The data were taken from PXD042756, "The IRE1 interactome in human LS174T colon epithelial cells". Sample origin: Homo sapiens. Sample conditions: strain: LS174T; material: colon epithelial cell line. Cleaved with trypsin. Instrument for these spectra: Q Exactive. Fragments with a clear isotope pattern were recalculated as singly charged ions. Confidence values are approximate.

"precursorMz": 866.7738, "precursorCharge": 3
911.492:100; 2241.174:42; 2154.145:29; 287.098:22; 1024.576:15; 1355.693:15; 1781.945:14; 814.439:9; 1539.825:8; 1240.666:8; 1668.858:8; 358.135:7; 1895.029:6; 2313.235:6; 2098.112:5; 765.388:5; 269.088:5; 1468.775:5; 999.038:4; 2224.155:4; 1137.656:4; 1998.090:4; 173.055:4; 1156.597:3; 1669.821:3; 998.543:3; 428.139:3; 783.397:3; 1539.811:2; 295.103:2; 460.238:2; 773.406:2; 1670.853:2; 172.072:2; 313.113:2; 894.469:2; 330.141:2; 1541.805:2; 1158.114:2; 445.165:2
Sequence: DGNASGTTLLEALDCILPPTRPTDK (confidence 99%)
Formula: C110H184N30O40S; Mass error: -0.4 ppm; Intensity explained: 90%; Cleavages seen: 17 of 24
Fragment assignments:
y8+	911.49
y21+	2241.17
y20+	2154.15
b3+	287.10
y9+	1024.58
y12+	1355.69
y16+	1781.95
y7+	814.44
y14+	1539.83
y11+	1240.67
y15+	1668.86
b4+	358.14
y17+	1895.03
b3-H2O+	269.09
y13+	1468.78
y18++ iso1	999.04
y21-NH3+	2224.16
y10+	1137.66
b2+	173.06
y22++	1156.60
b17-H2O+	1669.82
y18++	998.54
b5-NH3+	428.14
y4+	460.24
int GN	172.07
y8-NH3+	894.47
a4+	330.14
b5+	445.17